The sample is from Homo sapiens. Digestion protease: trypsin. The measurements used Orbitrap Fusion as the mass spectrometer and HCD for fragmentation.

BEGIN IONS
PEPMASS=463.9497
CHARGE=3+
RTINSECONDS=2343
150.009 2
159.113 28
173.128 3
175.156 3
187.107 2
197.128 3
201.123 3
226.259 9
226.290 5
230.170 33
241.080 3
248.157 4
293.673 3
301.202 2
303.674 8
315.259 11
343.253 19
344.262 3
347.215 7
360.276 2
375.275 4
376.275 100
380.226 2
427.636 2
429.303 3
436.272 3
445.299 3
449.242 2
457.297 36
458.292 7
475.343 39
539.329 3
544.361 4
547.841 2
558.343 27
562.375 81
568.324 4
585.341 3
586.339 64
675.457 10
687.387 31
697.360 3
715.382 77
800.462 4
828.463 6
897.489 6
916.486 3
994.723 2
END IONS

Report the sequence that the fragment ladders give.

The precursor m/z of 463.9497 at charge 3+ translates to a neutral mass of 1388.827 Da.

y series, read from the C-terminus, starting from water plus a proton (19.018):
y1 376.275: +357.257 = K(+229.16)
y2 475.343: +99.068 = V
y3 562.375: +87.032 = S
y4 675.457: +113.082 = L/I
What remains between the final y ion and the whole peptide (MH+)? 714.38 = residues not identified by this step

Starting from a proton (1.007), the b series reads from the N-terminus:
b1 343.253: +342.246 = L/I with the terminal +229.16
b2 457.297: +114.044 = N
b3 586.339: +129.042 = E
b4 715.382: +129.043 = E
b5 828.463: +113.081 = L/I
Step from the last b ion to MH+ less water: 543.36 = residues not identified by this step

This spectrum was matched to [TMT6plex]-INEEISVK[TMT6plex], which has a computed mass of 1388.828 Da. Note that the steps do not separate L from I.

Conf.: 99%
Peak labels: 376.28 -> y1, 562.38 -> y3, 715.38 -> b4, 586.34 -> b3, 475.34 -> y2, 457.30 -> b2, 230.17 -> tag ion, 687.39 -> a4, 159.11 -> int. SV-CO, 558.34 -> a3, 343.25 -> b1, 315.26 -> a1, 675.46 -> y4, 897.49 -> b6-H2O, 828.46 -> b5, 568.32 -> b3-H2O, 544.36 -> y3-H2O, 201.12 -> int. IS, 173.13 -> int. IS-CO, 429.30 -> a2, 187.11 -> int. SV